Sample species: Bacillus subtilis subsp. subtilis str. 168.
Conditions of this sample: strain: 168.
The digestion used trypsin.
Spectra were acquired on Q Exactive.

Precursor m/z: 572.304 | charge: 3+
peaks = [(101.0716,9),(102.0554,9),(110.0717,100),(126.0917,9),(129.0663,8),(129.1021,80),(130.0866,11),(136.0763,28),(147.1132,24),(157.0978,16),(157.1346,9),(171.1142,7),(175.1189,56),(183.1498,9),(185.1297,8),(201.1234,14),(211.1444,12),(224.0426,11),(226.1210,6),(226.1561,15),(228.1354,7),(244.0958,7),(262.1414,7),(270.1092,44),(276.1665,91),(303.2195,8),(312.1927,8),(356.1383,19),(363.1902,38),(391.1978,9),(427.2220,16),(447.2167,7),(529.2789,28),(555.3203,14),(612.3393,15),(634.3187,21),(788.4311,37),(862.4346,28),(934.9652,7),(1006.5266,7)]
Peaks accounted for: 175.12 (y1), 276.17 (y2), 391.20 (y3), 634.32 (y5), 862.43 (y7), 226.16 (b2), 157.10 (b3++), 612.34 (b6), 101.07 (immonium Q), 102.06 (immonium E)
Assignment: KPSLADIQEVDKDTR (secure, 99%)
Mods: none; Formula: C72H123N21O27; Matched intensity: 31%; Species: Bacillus subtilis; Observed mass: 1713.890 Da; Order not shown by the fragments: K1-P2, L4-D6, I7-Q8, E9-V10, D11-K12